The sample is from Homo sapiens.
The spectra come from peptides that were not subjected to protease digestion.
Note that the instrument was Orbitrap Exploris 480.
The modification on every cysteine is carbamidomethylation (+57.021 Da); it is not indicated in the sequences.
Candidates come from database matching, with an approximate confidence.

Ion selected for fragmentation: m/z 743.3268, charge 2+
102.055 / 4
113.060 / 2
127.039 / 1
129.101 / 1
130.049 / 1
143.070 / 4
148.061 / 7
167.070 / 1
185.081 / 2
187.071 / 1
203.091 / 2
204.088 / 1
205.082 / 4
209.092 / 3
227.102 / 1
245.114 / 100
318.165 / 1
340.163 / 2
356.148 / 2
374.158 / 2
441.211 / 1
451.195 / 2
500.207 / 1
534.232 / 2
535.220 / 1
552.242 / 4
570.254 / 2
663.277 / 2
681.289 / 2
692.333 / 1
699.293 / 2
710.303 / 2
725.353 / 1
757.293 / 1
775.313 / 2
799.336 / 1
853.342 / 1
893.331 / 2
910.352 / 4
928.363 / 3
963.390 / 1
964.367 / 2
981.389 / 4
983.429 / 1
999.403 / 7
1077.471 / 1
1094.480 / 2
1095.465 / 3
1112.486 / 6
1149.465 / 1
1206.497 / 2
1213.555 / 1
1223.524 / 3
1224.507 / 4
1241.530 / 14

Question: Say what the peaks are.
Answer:
- a1, 102.055
- y1-H2O, 130.049
- y1, 148.061
- internal DA, 187.071
- b2-H2O, 209.092
- b2, 227.102
- y2, 245.114
- internal PNQ, 340.163
- y3-H2O, 356.148
- y3, 374.158
- internal PNQT, 441.211
- b4-H2O, 451.195
- b5-H2O, 552.242
- b5, 570.254
- b6-H2O, 681.289
- b6, 699.293
- b8-H2O, 910.352
- b8, 928.363
- b9-H2O, 981.389
- b9, 999.403
- b10-H2O, 1094.480
- b10-NH3, 1095.465
- b10, 1112.486
- b11-H2O, 1223.524
- b11-NH3, 1224.507
- b11, 1241.530

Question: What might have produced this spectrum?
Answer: EPNQTENDALEPE
Confidence in the match: 99%

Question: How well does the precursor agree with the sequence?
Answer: Against the calculated m/z of 743.3206, the error is +8.3 ppm.

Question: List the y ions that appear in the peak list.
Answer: y1, y2 and y3.

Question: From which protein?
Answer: Somatostatin (SST, P61278), residues 59 to 71.

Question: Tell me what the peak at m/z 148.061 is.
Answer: That's y1 at m/z 148.061, in other words the last residue (E), charge 1+.